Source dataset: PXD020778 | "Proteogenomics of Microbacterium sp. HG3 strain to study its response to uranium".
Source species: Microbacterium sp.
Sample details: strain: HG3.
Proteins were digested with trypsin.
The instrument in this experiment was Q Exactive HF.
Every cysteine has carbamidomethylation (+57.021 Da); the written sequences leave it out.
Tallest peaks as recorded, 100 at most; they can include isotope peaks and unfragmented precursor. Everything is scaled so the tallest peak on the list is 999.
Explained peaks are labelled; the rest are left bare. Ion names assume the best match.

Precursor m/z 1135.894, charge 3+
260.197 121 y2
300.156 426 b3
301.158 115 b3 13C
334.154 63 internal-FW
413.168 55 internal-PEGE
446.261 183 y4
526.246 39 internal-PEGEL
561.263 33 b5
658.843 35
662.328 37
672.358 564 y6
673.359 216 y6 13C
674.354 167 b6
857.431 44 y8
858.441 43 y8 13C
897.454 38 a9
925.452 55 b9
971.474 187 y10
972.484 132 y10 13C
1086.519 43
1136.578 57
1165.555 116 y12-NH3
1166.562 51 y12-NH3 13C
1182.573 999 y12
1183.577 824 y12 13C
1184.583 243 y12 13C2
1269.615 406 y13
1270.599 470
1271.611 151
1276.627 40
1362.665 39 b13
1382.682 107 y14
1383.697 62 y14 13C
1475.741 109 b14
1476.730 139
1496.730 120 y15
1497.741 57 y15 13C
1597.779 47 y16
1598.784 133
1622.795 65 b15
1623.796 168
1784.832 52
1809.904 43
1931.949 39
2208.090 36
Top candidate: DLAFNLGGHVNHSIFWTNLSPNGGGQPEGELK
Est. probability: 0.99
Formula: C152H225N43O47
Monoisotopic mass: 3404.6538 Da
Share of listed intensity explained: 80%
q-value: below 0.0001
Protein match: Superoxide dismutase (NMQ05_07460, A0ACD4B9N3)